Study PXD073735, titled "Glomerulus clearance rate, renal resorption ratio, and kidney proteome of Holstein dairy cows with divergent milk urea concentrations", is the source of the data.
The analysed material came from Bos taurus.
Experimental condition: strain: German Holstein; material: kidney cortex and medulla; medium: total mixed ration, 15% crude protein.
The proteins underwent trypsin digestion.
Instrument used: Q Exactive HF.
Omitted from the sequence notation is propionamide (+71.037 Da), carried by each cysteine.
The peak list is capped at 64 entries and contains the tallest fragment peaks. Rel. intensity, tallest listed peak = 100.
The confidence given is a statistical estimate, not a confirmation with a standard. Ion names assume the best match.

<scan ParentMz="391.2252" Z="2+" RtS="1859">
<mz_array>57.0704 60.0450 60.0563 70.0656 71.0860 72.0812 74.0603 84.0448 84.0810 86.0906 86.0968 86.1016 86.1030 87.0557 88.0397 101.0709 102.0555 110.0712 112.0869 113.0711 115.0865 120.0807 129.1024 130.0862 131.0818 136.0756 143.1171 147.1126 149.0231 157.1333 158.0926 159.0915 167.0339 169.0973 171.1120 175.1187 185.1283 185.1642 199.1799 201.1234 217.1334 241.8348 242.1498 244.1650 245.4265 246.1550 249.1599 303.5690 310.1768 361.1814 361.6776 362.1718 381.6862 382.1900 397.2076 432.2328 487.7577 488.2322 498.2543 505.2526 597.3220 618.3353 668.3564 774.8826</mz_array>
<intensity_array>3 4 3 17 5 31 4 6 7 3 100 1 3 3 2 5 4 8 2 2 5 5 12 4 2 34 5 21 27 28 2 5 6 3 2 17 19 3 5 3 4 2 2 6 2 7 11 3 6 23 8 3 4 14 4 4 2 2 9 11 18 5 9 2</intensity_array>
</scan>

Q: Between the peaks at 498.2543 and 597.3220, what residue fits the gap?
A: The match is valine (V): gap 99.0677, residue mass 99.0684.

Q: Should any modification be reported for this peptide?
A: No, none to report.

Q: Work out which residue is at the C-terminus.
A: Lysine, symbol K.

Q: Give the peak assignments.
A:
147.11 y1+
310.18 y2+
397.21 y3+
498.25 y4+
597.32 y5+
668.36 y6+
185.13 b2+
129.10 y1-H2O+
130.09 y1-NH3+
157.13 a2+
143.12 int AV-CO
171.11 int AV
201.12 int VT
60.05 immonium S
72.08 immonium V
74.06 immonium T
84.08 immonium K-NH3
86.10 immonium L/I
136.08 immonium Y

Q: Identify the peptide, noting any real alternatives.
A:
1) LAVTSYK, very high, 99%

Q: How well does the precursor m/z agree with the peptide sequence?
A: The expected m/z is 391.2264, making the error -2.9 ppm.